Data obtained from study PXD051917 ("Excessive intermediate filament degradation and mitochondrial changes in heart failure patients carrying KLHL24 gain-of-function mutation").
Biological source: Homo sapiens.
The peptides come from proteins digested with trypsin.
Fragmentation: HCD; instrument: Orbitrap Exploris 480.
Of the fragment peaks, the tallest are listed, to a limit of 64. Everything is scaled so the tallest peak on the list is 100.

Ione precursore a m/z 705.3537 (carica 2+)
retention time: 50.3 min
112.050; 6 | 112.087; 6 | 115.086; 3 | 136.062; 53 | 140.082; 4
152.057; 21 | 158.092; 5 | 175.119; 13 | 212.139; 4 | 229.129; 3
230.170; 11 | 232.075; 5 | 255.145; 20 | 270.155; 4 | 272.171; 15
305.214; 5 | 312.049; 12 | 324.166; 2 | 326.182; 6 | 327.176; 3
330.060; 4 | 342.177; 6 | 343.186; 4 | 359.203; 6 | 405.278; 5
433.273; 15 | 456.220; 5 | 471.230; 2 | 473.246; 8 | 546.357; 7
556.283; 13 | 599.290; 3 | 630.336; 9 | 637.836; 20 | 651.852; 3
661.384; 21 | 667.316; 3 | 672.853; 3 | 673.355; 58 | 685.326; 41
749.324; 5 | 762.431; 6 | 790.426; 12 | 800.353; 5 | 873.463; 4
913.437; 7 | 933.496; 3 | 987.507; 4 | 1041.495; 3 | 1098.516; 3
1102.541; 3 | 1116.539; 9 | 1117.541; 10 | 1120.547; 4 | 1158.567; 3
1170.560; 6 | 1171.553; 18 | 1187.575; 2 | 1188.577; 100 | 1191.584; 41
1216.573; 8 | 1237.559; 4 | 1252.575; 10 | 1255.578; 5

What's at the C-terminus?
Arginine, i.e. R.

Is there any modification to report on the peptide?
Yes. The peptide carries the following: a TMTpro tag on the N-terminus and oxidation on M5.

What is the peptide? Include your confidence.
- [TMTpro]-QLDEM[Oxidation]NSPR [high, 99%]

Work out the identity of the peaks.
673.355: prec-64^2+, 685.326: y6-64, 661.384: b3, 255.145: y2-17, 433.273: b1, 272.171: y2, 556.283: y5-64, 175.119: y1, 790.426: b4, 473.246: y4, 913.437: y8-64, 546.357: b2, 762.431: a4, 342.177: y3-17, 112.087: imm R-17, 359.203: y3, 158.092: y1-17, 749.324: y6, 305.214: tag ion, 800.353: y7-64, 456.220: y4-17, 405.278: a1, 987.507: b6-64, 873.463: b5-64